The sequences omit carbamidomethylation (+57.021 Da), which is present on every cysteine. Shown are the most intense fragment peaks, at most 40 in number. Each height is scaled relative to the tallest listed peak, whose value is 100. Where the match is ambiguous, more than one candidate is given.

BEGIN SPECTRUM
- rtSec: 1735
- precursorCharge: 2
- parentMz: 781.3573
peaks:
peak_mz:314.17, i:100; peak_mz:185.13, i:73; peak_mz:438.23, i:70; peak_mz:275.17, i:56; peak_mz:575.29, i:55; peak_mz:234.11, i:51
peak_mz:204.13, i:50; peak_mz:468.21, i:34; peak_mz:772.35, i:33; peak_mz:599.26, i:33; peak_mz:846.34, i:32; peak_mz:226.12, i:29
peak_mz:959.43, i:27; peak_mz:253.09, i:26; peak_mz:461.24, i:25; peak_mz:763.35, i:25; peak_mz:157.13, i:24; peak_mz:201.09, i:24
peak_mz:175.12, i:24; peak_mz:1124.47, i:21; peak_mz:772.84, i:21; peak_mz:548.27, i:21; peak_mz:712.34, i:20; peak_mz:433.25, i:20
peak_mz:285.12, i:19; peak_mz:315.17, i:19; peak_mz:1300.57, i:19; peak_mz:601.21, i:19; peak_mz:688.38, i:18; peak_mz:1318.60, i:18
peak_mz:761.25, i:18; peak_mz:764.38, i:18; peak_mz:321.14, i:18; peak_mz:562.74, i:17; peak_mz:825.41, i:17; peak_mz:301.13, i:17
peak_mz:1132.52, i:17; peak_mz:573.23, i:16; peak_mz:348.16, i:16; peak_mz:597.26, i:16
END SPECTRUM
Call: DKADFCIIHYAGK + an aluminium ion in place of three protons (+23.958 Da) (site open), probability 0.90
Precursor neutral mass: 1560.700 Da
Peak assignments: y2 at 204.13, b2-H2O at 226.12, y3 at 275.17, b3 at 315.17, y4 at 438.23, b9²⁺ at 562.74, a5 at 573.23, y5 at 575.29, b5 at 601.21, y6 at 688.38, b6 at 761.25, precursor-H2O²⁺ at 772.35, precursor-NH3²⁺ at 772.84, b9 at 1124.47, y11-H2O at 1300.57, y11 at 1318.60

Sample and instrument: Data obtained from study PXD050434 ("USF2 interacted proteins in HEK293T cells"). Sample: Homo sapiens. Experimental condition: strain: HEK293T; material: cells; genotype: overexpression of GFP-USF2; treatment: GFP-Trap pull-down (bait GFP-USF2); extract: GFP-Trap eluate. Digestion was done with trypsin. Instrument used: Orbitrap Exploris 240. Fragmentation used: HCD.